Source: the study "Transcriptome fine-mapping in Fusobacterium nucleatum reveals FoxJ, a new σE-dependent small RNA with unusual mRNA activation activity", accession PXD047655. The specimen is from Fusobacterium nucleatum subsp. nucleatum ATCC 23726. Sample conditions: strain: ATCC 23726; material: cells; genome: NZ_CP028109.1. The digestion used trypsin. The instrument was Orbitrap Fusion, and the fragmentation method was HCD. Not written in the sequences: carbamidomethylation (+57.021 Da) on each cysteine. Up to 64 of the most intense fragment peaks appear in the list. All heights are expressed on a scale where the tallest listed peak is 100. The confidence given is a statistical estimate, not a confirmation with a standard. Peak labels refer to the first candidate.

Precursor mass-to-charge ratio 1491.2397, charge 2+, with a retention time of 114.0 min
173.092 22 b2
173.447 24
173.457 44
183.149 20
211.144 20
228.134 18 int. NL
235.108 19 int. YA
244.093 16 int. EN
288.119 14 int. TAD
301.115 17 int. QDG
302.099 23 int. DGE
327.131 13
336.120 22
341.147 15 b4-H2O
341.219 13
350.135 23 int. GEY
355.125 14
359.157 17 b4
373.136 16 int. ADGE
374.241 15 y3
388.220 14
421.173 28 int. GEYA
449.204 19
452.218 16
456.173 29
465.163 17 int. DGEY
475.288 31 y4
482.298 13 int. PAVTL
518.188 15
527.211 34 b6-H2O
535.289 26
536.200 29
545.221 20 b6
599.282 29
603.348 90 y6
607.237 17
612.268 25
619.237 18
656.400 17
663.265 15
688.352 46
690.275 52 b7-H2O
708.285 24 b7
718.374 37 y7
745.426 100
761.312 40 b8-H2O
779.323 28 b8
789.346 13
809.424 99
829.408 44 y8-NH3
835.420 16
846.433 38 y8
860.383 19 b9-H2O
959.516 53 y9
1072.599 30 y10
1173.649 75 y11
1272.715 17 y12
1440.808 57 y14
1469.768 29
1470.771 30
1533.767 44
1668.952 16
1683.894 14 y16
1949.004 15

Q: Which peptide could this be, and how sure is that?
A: ATADGEYAVGVTYENPAVTLLQDGATNLK
Chance of being right: 98%
Alternatives: none

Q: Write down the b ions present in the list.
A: b2, b4, b6, b7 and b8.

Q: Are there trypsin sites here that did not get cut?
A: It has none.

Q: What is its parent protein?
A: ABC transporter, solute-binding protein (HMPREF0397_0709, D5RBX4), residues 229 to 257.

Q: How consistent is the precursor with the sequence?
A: The theoretical value, m/z 1491.2406, yields a relative error of -0.6 ppm.